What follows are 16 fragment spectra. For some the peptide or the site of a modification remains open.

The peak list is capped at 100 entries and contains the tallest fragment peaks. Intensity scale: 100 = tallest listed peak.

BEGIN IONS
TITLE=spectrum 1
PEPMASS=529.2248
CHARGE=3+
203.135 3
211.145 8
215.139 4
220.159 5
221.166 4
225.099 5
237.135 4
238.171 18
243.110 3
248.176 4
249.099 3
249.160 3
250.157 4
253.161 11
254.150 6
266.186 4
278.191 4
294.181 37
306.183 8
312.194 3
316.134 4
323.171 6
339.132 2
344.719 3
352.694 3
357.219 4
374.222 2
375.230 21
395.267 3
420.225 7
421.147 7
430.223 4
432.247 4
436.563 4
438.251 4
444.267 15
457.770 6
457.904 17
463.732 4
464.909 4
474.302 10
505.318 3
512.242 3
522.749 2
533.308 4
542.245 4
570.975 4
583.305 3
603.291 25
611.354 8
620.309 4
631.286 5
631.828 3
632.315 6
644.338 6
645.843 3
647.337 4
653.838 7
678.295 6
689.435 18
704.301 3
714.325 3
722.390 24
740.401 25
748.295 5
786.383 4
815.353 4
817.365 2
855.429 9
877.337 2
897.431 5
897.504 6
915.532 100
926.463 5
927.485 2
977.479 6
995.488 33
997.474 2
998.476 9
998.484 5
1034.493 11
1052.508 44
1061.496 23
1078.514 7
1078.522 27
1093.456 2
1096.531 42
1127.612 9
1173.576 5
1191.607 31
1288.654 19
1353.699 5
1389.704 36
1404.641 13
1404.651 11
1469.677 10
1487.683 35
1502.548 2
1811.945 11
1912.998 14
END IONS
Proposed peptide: T[Phospho]PLTS[Phospho]ADEHVHSK[Label:2H(4)] (confidence 95%)
Ion assignments:
y2-H2O: 220.16
y2: 238.17
b3-H3PO4: 294.18
y5++: 306.18
int PLT: 312.19
y3-H2O: 357.22
y3: 375.23
y8++: 463.73
y4: 474.30
y5: 611.35
y12-H3PO4++: 653.84
y6-H2O: 722.39
y6: 740.40
b7-H3PO4: 748.30
y7: 855.43
b8-H3PO4: 877.34
y8: 926.46
y9-H3PO4: 995.49
y9: 1093.46
y10-H3PO4: 1096.53
y12: 1404.65

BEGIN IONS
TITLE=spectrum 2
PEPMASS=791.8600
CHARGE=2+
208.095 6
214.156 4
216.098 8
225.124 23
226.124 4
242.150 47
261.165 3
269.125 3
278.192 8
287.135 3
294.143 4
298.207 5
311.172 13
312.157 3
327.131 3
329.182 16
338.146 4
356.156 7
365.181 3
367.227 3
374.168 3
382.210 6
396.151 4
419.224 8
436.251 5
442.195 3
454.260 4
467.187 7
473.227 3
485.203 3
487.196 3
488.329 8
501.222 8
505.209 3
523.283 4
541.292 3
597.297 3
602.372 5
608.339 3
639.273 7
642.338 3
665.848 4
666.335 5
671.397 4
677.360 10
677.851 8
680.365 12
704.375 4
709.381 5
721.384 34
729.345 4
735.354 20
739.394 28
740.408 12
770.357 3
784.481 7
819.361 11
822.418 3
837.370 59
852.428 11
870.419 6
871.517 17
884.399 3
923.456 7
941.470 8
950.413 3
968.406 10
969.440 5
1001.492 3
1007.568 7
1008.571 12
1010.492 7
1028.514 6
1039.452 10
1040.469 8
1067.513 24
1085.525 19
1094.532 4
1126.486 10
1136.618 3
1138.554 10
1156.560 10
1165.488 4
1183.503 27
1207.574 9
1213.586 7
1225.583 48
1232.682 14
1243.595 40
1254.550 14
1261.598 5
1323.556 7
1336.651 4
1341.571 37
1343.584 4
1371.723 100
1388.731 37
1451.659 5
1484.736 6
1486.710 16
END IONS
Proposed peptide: LQSAGSAMPTSSS[Phospho]FK[Label:2H(4)] (confidence 75%); or LQSAGSAMPTSS[Phospho]SFK[Label:2H(4)] (confidence 15%); or LQSAGSAMPTS[Phospho]SSFK[Label:2H(4)] (confidence 10%)
Ion assignments, assuming the first:
a2: 214.16
int QS: 216.10
b2-NH3: 225.12
b2: 242.15
int QSA-H2O: 269.13
int QSA: 287.14
y2: 298.21
b3-H2O: 311.17
b3-NH3: 312.16
b3: 329.18
y3-H3PO4: 367.23
b4-H2O: 382.21
y4-H3PO4: 454.26
y5-H3PO4: 541.29
b7-H2O: 597.30
y5: 639.27
y6-H3PO4: 642.34
y7-H3PO4: 739.39
y7-H2O: 819.36
y7: 837.37
y9-H3PO4: 941.47
y8: 968.41
y10-H3PO4: 1028.51
y9: 1039.45
y11-H3PO4: 1085.53
y10: 1126.49
y12-H3PO4: 1156.56
y11-H2O: 1165.49
y11: 1183.50
y13-H3PO4: 1243.60
y12: 1254.55
y13-H2O: 1323.56
y13: 1341.57

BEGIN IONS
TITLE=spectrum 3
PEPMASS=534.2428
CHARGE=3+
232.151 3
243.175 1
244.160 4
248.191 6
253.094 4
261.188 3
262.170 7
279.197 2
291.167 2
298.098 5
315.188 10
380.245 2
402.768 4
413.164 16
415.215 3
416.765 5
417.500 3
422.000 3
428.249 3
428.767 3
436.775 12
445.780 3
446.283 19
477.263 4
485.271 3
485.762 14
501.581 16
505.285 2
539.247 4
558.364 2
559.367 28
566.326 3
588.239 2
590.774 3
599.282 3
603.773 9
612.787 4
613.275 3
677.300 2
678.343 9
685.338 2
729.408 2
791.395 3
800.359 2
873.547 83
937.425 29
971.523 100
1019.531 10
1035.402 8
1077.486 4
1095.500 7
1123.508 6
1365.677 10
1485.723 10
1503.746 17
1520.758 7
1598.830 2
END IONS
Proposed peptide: HDR[Label:13C(6)]PPSS[Phospho]GDWTQK[Label:2H(4)] (confidence 60%); or HDR[Label:13C(6)]PPS[Phospho]SGDWTQK[Label:2H(4)] (confidence 40%)
Ion assignments, assuming the first:
b2: 253.09
y2-H2O: 261.19
y2-NH3: 262.17
y2: 279.20
y3: 380.25
b3: 415.22
precursor-H3PO4+++: 501.58
y4: 566.33
b6-H2O: 678.34
b9-H3PO4: 937.43
b9: 1035.40
b10-H3PO4: 1123.51
y12-H3PO4: 1365.68

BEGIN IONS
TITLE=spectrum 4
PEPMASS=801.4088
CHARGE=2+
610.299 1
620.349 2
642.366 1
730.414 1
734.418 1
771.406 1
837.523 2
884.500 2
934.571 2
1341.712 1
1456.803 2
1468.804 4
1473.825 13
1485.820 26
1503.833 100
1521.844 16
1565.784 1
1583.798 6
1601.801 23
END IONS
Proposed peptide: R[Label:13C(6)]SLTSS[Phospho]LENIFSR[Label:13C(6)] (confidence 30%); or R[Label:13C(6)]SLTS[Phospho]SLENIFSR[Label:13C(6)] (confidence 20%); or R[Label:13C(6)]S[Phospho]LTSSLENIFSR[Label:13C(6)] (confidence 20%); or R[Label:13C(6)]SLT[Phospho]SSLENIFSR[Label:13C(6)] (confidence 15%)
Ion assignments, assuming the first:
b6-H3PO4: 620.35
y5: 642.37
y6: 771.41
y7: 884.50
y12-H3PO4: 1341.71
precursor: 1601.80

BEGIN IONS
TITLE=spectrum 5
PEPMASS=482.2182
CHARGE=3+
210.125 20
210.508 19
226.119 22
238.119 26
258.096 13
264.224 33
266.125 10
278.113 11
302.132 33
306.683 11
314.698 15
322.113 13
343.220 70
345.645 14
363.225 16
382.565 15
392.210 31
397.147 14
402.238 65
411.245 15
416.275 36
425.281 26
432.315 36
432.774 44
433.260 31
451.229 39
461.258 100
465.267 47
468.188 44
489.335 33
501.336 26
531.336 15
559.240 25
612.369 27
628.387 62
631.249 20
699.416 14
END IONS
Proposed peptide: SDHGAYSQS[Phospho]PAIK[Label:2H(4)] (confidence 70%); or SDHGAYS[Phospho]QSPAIK[Label:2H(4)] (confidence 5%)
Ion assignments, assuming the first:
y2: 264.22
b3-H2O: 322.11
b4: 397.15
y4: 432.32
b5: 468.19
y5-H3PO4: 501.34
b6: 631.25

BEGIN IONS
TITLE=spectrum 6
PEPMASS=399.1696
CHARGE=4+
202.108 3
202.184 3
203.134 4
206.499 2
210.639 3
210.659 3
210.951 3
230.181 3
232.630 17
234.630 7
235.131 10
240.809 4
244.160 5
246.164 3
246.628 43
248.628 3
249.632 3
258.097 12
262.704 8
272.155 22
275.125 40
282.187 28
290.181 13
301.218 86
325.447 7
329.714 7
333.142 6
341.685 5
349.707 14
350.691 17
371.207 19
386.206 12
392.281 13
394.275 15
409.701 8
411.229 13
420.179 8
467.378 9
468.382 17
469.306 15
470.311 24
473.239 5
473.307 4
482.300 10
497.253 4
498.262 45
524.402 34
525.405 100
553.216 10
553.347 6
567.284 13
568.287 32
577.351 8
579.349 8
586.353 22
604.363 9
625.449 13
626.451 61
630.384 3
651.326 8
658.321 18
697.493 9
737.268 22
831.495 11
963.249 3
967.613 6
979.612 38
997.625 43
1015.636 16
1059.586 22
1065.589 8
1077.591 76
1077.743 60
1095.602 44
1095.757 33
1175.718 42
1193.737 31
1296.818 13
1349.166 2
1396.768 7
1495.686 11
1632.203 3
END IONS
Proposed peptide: HHYDS[Phospho]DEK[Label:2H(4)]SETR[Label:13C(6)] (confidence 90%)
Ion assignments:
y4++: 249.63
b2: 275.13
y2: 282.19
y6-H2O++: 371.21
y3: 411.23
b3-H2O: 420.18
y4: 498.26
b4: 553.22
y5: 630.38
b6-H3PO4: 737.27

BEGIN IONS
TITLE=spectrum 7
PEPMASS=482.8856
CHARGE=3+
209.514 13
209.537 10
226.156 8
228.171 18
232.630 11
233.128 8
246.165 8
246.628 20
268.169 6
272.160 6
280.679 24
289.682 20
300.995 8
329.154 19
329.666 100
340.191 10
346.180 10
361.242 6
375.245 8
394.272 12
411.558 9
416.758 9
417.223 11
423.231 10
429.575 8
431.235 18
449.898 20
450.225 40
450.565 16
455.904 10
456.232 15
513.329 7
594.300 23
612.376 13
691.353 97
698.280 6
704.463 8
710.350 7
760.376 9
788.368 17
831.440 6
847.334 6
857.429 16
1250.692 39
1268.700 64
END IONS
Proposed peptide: R[Label:13C(6)]R[Label:13C(6)]S[Phospho]PS[Phospho]PYYSR[Label:13C(6)] (confidence 99%)
Ion assignments:
b4-H3PO4++: 246.17
b3++: 246.63
y2: 268.17
b5-H3PO4++: 329.67
y5++: 346.18
b3-H3PO4: 394.27
y3: 431.24
precursor-H3PO4+++: 450.23
y4: 594.30
y5: 691.35
y6-H3PO4: 760.38
y7-H3PO4: 857.43

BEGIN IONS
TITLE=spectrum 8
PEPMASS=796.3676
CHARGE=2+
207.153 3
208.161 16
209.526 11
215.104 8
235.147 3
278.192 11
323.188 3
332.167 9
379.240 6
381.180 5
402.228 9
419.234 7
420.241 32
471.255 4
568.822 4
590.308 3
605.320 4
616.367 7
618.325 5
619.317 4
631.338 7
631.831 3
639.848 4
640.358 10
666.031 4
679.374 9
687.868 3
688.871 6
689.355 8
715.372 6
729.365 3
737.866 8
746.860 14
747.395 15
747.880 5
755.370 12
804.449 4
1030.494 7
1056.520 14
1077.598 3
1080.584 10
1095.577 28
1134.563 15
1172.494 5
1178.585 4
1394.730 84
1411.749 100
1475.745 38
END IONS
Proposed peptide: DVTT[Phospho]PGHSTPVPDGK[Label:2H(4)] (confidence 70%); or DVT[Phospho]TPGHSTPVPDGK[Label:2H(4)] (confidence 30%)
Ion assignments, assuming the first:
y2: 208.16
b2: 215.10
y3: 323.19
y4-H2O: 402.23
y4: 420.24
y9++: 471.26
y6: 616.37
y8: 804.45
y11: 1095.58
b11: 1172.49

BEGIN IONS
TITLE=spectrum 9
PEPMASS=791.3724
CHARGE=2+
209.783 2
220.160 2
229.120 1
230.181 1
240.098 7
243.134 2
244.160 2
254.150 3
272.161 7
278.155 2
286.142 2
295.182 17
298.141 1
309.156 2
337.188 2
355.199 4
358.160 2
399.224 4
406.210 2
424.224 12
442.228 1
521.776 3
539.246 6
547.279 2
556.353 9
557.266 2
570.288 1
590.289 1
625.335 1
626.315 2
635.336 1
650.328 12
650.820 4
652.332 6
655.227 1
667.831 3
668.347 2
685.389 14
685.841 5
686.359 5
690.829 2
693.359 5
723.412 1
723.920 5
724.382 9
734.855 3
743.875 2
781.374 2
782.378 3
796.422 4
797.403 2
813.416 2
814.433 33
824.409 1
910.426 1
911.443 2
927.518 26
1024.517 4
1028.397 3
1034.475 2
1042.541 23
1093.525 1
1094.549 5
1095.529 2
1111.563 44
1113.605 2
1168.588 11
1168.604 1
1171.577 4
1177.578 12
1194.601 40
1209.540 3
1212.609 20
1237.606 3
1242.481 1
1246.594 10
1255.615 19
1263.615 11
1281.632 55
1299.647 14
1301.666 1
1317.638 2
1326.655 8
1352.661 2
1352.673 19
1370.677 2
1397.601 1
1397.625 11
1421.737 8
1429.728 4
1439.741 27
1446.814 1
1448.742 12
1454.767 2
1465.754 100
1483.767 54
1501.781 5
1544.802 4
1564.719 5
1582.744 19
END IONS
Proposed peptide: LASTS[Phospho]DIEEK[Label:2H(4)]ENR[Label:13C(6)] (confidence 99%)
Ion assignments:
b3-H2O: 254.15
b3: 272.16
y2-NH3: 278.16
y2: 295.18
b4-H2O: 355.20
int DIE: 358.16
y3-H2O: 406.21
y3: 424.22
b5-H3PO4: 442.23
y8++: 521.78
y4: 556.35
y11-H3PO4++: 650.33
b6: 655.23
y5: 685.39
y12-H3PO4++: 685.84
precursor-H2O++: 782.38
y6-H2O: 796.42
y6-NH3: 797.40
y6: 814.43
y7: 927.52
y8: 1042.54
y9-H3PO4: 1111.56
y9: 1209.54
y10-H3PO4: 1212.61
y11-H3PO4: 1299.65
y12-H3PO4: 1370.68
y11: 1397.63

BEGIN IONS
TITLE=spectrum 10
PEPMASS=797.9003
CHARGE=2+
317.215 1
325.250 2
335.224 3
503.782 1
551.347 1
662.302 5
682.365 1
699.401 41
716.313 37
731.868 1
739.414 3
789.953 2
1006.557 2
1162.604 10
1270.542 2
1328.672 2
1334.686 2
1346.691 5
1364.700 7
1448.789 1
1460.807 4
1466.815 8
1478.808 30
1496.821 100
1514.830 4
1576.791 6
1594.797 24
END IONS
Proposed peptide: R[Label:13C(6)]R[Label:13C(6)]PESAPAESS[Phospho]PSK[Label:2H(4)] (confidence 80%); or R[Label:13C(6)]R[Label:13C(6)]PESAPAES[Phospho]SPSK[Label:2H(4)] (confidence 10%)
Ion assignments, assuming the first:
y3-H2O: 317.22
b2: 325.25
y3: 335.22
b9++: 503.78
b4: 551.35
b9: 1006.56
b11-H3PO4: 1162.60
y12: 1270.54
y13-H3PO4: 1334.69
b13-H3PO4: 1346.69
precursor: 1594.80

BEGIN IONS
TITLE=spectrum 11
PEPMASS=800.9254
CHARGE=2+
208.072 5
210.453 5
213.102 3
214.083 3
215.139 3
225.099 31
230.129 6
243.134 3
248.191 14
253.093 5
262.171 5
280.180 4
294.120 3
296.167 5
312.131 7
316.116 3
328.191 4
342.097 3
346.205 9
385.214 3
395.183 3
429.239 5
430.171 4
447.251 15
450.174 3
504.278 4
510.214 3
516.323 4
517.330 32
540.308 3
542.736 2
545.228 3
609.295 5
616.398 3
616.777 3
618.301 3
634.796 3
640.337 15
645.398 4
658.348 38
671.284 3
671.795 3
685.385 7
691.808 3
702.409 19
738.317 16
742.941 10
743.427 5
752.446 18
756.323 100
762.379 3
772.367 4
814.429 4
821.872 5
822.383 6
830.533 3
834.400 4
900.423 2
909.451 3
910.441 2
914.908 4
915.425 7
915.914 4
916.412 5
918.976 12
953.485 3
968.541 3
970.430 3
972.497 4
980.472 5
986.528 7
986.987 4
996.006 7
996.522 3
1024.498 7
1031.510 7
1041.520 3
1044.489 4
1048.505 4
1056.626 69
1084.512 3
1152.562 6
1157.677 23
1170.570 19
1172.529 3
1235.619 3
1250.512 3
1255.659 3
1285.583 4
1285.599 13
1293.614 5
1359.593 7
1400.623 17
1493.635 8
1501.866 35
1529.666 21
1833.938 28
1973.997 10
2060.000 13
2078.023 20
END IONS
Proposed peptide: S[Phospho]SGK[Label:2H(4)]TPETLVPTAPK[Label:2H(4)] (confidence 98%)
Ion assignments:
b3-H3PO4: 214.08
y2: 248.19
b4-H3PO4: 346.21
b5-H3PO4: 447.25
y5: 517.33
int PETLV: 540.31
b5: 545.23
y6: 616.40
y12++: 645.40
y8: 830.53
y10: 1056.63
b10: 1084.51
y11: 1157.68

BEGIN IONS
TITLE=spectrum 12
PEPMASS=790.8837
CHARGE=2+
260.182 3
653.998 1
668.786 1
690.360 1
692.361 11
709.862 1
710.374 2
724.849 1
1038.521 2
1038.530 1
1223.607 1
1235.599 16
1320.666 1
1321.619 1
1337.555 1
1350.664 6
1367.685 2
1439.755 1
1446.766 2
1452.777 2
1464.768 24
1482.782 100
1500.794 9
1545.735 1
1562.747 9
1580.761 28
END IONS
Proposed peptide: R[Label:13C(6)]PSPGEMR[Label:13C(6)]DQS[Phospho]PK[Label:2H(4)] (confidence 90%)
Ion assignments:
b2: 260.18
b9: 1038.52
y11-H3PO4: 1223.61
b11-H3PO4: 1235.60
y12-H3PO4: 1320.67
precursor: 1580.76

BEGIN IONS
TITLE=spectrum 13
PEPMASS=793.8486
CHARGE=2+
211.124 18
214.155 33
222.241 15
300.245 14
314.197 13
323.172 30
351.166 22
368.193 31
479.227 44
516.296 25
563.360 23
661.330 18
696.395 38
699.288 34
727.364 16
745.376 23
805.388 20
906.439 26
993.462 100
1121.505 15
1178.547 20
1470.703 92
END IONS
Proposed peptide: QLS[Phospho]GQSTSSDTTYK[Label:2H(4)] (confidence 99%)
Ion assignments:
a2: 214.16
y2: 314.20
b4-H3PO4: 368.19
y4: 516.30
y7: 805.39
y8: 906.44
y9: 993.46
y10: 1121.51
y11: 1178.55

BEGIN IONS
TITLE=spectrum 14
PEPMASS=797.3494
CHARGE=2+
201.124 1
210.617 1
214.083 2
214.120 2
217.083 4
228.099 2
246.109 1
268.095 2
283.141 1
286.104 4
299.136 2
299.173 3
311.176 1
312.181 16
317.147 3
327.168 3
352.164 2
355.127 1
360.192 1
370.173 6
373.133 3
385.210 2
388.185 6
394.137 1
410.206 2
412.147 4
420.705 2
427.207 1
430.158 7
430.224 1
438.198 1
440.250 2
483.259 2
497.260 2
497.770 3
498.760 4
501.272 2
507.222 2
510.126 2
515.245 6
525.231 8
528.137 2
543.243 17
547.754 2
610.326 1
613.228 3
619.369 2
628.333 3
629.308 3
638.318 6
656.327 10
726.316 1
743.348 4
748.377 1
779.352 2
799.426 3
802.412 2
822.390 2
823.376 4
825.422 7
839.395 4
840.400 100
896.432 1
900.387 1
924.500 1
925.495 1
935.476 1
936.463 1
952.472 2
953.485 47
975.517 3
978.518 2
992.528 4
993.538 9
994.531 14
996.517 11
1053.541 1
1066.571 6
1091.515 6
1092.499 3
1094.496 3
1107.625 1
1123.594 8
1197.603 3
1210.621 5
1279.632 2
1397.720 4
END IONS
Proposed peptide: SES[Phospho]SGILPNTTDMR[Label:13C(6)] (confidence 95%)
Ion assignments:
b2: 217.08
b3-H3PO4: 286.10
int NTT-H2O: 299.14
y2: 312.18
int NTT: 317.15
b4-H3PO4: 373.13
y7++: 420.71
y3: 427.21
b5-H3PO4: 430.16
b5-H2O: 510.13
b5: 528.14
b6-H3PO4: 543.24
y5: 629.31
b7-H3PO4: 656.33
y6-NH3: 726.32
y6: 743.35
y7-H2O: 822.39
y7-NH3: 823.38
y7: 840.40
y8-H2O: 935.48
y8-NH3: 936.46
y8: 953.49
y9: 1066.57
y10: 1123.59
y11: 1210.62

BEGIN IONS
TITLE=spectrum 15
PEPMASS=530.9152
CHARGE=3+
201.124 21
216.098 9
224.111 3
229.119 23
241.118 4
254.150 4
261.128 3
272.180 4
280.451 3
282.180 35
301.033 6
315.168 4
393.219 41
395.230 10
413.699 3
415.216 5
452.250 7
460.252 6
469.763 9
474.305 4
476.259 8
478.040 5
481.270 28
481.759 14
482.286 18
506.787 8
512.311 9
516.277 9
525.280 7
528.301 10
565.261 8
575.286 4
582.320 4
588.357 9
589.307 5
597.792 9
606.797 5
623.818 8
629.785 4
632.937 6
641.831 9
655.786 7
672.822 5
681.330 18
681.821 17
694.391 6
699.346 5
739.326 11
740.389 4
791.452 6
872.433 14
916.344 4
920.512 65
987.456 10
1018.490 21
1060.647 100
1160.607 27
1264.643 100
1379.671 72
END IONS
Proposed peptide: LDSQEPGR[Label:13C(6)]QT[Phospho]PDR[Label:13C(6)] (confidence 99%)
Ion assignments:
a2: 201.12
int SQ: 216.10
b2: 229.12
y3: 393.22
y4-H3PO4: 476.26
y9-H3PO4++: 525.28
y9-H2O++: 565.26
y10-H3PO4++: 589.31
y10-NH3++: 629.79
y11++: 681.82
y12++: 739.33
y8-H3PO4: 920.51
y8: 1018.49
y11-H3PO4: 1264.64
y12-H3PO4: 1379.67

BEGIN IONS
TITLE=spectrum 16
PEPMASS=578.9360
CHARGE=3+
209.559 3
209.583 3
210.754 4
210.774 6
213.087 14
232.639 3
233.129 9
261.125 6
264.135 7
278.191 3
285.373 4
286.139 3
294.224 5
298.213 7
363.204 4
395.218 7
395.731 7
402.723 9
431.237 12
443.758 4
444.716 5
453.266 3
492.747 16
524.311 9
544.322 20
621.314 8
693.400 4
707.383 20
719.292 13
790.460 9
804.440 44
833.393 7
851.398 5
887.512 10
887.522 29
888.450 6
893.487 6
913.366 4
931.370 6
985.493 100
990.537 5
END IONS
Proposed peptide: YR[Label:13C(6)]S[Phospho]PEPDPYLSYR[Label:13C(6)] (confidence 90%)
Ion assignments:
b3-H3PO4: 395.22
y6++: 402.72
y3: 431.24
y4: 544.32
b5-H3PO4: 621.31
y5: 707.38
b5: 719.29
y6: 804.44
b7-H3PO4: 833.39
b7-H2O: 913.37
b7: 931.37

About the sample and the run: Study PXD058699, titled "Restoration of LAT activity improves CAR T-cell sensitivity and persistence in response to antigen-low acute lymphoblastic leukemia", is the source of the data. The sample material stems from Homo sapiens. For digestion, trypsin was used. Recorded on Q Exactive HF-X. Processing: isotope clusters collapsed and converted to charge 1; other peaks left as measured.